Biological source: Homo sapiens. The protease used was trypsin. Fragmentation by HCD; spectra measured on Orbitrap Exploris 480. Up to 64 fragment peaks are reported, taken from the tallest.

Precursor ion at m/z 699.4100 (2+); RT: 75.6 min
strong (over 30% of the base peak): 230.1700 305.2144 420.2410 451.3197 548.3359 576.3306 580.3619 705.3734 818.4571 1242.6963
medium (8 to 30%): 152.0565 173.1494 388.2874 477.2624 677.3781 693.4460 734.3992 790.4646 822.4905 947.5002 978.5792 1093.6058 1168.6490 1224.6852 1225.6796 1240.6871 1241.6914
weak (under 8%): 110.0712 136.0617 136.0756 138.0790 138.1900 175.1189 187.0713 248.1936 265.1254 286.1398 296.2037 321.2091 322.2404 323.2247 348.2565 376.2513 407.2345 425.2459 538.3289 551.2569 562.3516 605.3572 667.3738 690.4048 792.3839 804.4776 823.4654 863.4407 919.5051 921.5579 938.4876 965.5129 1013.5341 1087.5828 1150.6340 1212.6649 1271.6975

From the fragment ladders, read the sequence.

Given a precursor m/z of 699.4100 and a charge of 2+, the neutral mass equals 1396.805 Da.

y series, reading in from the C-terminus, initial value water plus a proton (19.018):
y1 451.3197: +432.3019 = K(+304.21)
y2 580.3619: +129.0422 = E
y3 693.4460: +113.0841 = L/I
y4 822.4905: +129.0445 = E
y5 921.5579: +99.0674 = V
y6 978.5792: +57.0213 = G
Interval from the last y ion to the full peptide (MH+): 419.23 = D with the terminal +304.21

b ladder, starting at 1.007 for a proton, read from the N-terminus:
b1 420.2410: +419.2337 = D with the terminal +304.21
b2 477.2624: +57.0214 = G
b3 576.3306: +99.0682 = V
b4 705.3734: +129.0428 = E
b5 818.4571: +113.0837 = L/I
b6 947.5002: +129.0431 = E
Interval from the last b ion to the full peptide (MH+ less H2O): 432.30 = K(+304.21)

So the match is [TMTpro]-DGVEIEK[TMTpro], and its mass works out to 1396.806 Da. The steps do not tell L from I, so the letters chosen there are not shown by the ladders.

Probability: 99%
Peak annotations:
  451.32 y1+
  580.36 y2+
  693.45 y3+
  822.49 y4+
  921.56 y5+
  978.58 y6+
  420.24 b1+
  477.26 b2+
  576.33 b3+
  705.37 b4+
  818.46 b5+
  947.50 b6+
  562.35 y2-H2O+
  804.48 y4-H2O+
  548.34 a3+
  677.38 a4+
  790.46 a5+
  919.51 a6+
  690.40 parent-H2O++
  286.14 internal GVE
  305.21 whole tag